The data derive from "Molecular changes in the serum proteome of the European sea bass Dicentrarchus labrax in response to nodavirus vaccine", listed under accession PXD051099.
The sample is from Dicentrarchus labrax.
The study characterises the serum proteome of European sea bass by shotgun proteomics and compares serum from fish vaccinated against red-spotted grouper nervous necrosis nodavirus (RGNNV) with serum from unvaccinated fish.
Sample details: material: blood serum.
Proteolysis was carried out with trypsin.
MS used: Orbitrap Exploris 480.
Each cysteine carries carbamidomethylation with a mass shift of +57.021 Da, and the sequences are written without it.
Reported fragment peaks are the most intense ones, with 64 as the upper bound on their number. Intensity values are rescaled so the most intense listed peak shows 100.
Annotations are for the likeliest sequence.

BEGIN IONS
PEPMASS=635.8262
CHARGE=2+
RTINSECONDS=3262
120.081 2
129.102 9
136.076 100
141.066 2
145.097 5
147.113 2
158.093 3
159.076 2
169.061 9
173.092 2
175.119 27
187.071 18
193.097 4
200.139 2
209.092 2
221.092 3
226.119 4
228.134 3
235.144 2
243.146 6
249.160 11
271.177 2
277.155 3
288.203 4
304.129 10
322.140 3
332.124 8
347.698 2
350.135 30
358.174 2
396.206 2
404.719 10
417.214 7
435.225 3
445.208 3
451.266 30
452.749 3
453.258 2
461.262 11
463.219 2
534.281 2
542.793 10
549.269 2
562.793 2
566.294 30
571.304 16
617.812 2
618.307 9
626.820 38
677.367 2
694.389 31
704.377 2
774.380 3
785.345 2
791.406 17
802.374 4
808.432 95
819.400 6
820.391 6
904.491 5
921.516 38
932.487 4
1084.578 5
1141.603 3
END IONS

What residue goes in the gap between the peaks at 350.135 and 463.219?
The observed gap, 113.084, agrees with the residue mass of leucine or isoleucine (L/I), 113.084.

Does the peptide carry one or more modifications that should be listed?
No, there is none to report.

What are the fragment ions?
175.12 -> y1 | 288.20 -> y2 | 451.27 -> y3 | 566.29 -> y4 | 694.39 -> y5 | 347.70 -> y5^2 | 808.43 -> y6 | 404.72 -> y6^2 | 921.52 -> y7 | 461.26 -> y7^2 | 1084.58 -> y8 | 542.79 -> y8^2 | 1141.60 -> y9 | 571.30 -> y9^2 | 187.07 -> b2 | 350.14 -> b3 | 463.22 -> b4 | 820.39 -> b7 | 158.09 -> y1-NH3 | 271.18 -> y2-NH3 | 549.27 -> y4-NH3 | 677.37 -> y5-NH3 | 791.41 -> y6-NH3 | 396.21 -> y6-NH3^2 | 904.49 -> y7-NH3 | 452.75 -> y7-NH3^2 | 534.28 -> y8-NH3^2 | 562.79 -> y9-NH3^2 | 169.06 -> b2-H2O | 332.12 -> b3-H2O | 445.21 -> b4-H2O | 802.37 -> b7-H2O | 159.08 -> a2 | 322.14 -> a3 | 435.23 -> a4 | 626.82 -> precursor-H2O^2 | 193.10 -> internal-GY-CO | 200.14 -> internal-IN-CO | 221.09 -> internal-GY | 228.13 -> internal-IN | 243.15 -> internal-NK | 249.16 -> internal-YI-CO | 277.16 -> internal-YI | 358.17 -> internal-NKD | 136.08 -> imm Y

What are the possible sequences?
EGYINKDYLR (99%)

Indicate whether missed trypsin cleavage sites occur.
Uncut after K6; total 1.